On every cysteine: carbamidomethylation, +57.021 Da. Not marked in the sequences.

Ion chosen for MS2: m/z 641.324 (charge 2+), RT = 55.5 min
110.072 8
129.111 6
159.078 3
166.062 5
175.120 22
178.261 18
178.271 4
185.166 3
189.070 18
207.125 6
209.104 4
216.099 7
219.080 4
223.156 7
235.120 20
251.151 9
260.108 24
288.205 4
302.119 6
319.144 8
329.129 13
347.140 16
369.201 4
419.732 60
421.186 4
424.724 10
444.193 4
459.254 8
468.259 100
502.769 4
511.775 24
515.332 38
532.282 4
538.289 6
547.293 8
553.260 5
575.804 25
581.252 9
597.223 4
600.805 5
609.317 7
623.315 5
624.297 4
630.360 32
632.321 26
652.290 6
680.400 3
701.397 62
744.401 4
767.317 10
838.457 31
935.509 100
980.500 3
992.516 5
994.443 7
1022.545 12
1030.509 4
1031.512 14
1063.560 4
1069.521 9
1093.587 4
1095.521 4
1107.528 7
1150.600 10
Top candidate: MGASPHAN[Deamidated]GGLLR - very high
Modified residues: deamidation on N8; Molecular formula: C53H88N18O17S; Calculated monoisotopic mass: 1280.6296 Da; Backbone bonds with an ion: 10 of 12; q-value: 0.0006; Protein: Probable phosphoketolase (RHE_CH03442, Q2K4N7); Organism: Rhizobium etli; Order not fixed by the main ion series: G9-L11
Peaks accounted for: y1 = 175.120 | y2 = 288.205 | y5 = 515.332 | y6 = 630.360 | y7 = 701.397 | y8 = 838.457 | y8(2+) = 419.732 | y9 = 935.509 | y9(2+) = 468.259 | y10 = 1022.545 | y10(2+) = 511.775 | y11 = 1093.587 | y11(2+) = 547.293 | y12 = 1150.600 | y12(2+) = 575.804 | b2 = 189.070 | b3 = 260.108 | b4 = 347.140 | b5 = 444.193 | b6 = 581.252 | b7 = 652.290 | b8 = 767.317 | b11 = 994.443 | b12 = 1107.528 | y10-H2O(2+) = 502.769 | y11-H2O(2+) = 538.289 | b4-H2O = 329.129 | a4 = 319.144 | a6 = 553.260 | a7 = 624.297 | precursor-H2O(2+) = 632.321 | int AS = 159.078 | int PH-CO = 207.125 | int HA = 209.104 | int GAS = 216.099 | int PH = 235.120 | int PHAN[Deamidated] = 421.186 | imm H = 110.072

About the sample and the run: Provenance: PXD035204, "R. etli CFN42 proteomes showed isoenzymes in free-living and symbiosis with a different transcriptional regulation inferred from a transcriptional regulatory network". The sample under study is from Rhizobium etli CFN 42. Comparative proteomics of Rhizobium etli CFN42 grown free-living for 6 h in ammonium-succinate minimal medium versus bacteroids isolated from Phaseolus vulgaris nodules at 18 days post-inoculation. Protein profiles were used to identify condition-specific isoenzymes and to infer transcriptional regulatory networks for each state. Experimental condition: strain: CFN42; material: bacteroids from root nodules; setting: symbiosis with Phaseolus vulgaris; time: 18 days post-inoculation. The protease used was trypsin. MS2 spectra: HCD, acquired on LTQ.